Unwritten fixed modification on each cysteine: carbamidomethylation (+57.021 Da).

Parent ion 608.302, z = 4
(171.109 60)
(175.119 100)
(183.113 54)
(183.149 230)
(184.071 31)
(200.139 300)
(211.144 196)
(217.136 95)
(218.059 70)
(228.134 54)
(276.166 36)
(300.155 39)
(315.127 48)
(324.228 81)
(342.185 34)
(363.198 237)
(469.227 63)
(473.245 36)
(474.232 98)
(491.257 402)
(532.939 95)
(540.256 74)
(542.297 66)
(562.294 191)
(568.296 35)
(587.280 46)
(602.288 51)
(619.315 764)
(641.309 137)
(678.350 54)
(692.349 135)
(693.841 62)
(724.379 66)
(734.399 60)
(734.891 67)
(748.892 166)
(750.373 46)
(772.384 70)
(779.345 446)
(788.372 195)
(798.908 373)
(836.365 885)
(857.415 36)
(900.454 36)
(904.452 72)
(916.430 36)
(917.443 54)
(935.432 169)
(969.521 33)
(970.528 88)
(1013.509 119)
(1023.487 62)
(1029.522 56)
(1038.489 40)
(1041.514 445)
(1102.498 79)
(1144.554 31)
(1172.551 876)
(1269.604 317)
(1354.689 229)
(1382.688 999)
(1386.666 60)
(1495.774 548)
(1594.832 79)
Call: KALNDAGFSHMPIIVGCGAQSTR [0.90]
Theoretical neutral mass: 2429.1944 Da
Intensity explained: 76%
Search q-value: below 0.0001
Protein's organism: Sordaria macrospora
Labelled peaks:
- y1, 175.12
- b2-NH3, 183.11
- internal-PI-CO, 183.15
- b2, 200.14
- internal-PI, 211.14
- internal-GC, 218.06
- internal-LN, 228.13
- y2, 276.17
- internal-PII, 324.23
- internal-MPI, 342.19
- y3, 363.20
- y4-H2O, 473.25
- y4-NH3, 474.23
- y4, 491.26
- b5, 542.30
- y5, 562.29
- y6-NH3, 602.29
- y6, 619.32
- y7, 779.35
- y8, 836.37
- b9, 904.45
- y9, 935.43
- a10, 1013.51
- b10, 1041.51
- a11, 1144.55
- b11, 1172.55
- b12, 1269.60
- a13, 1354.69
- b13, 1382.69
- b14, 1495.77
- b15, 1594.83
Probably mixed in: IGEQFTAM[Oxidation]FR, 2+, precursor 608.29. Ions: b3 300.16, y4 540.26, y5 641.31, y6 788.37, y7 916.43, y9 1102.50

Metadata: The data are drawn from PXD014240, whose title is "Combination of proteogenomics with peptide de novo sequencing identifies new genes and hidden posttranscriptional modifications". The material is from Sordaria macrospora. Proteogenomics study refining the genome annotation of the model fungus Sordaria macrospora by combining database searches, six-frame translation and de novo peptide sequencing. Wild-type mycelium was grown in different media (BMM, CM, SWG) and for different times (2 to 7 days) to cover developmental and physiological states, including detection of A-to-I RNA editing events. Conditions of this sample: strain: R19027 (wild type); genotype: wild type; genome: PRJNA391581; material: mycelium; time: 7 days; medium: BMM liquid medium; method: trypsin digestion, pH 8. Protease for the digest: trypsin.